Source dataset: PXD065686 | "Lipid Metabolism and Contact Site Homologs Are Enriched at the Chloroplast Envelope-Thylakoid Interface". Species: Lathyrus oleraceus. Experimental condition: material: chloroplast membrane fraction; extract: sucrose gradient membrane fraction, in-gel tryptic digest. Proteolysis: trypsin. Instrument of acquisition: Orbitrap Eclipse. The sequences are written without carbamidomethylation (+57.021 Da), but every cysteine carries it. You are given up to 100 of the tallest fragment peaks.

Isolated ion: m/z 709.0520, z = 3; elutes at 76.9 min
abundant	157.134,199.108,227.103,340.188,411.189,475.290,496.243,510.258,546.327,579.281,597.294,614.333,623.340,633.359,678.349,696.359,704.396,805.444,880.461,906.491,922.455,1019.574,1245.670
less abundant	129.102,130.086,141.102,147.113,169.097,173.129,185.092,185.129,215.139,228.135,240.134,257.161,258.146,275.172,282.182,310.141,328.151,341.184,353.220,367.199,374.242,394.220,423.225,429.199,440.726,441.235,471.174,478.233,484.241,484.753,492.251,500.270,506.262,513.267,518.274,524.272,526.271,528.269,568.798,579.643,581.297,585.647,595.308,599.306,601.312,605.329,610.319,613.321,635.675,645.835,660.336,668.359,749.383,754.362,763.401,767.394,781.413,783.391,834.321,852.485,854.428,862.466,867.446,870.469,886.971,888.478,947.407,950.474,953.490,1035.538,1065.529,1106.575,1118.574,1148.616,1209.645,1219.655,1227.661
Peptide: no peptide assigned
Observed mass: 2124.134 Da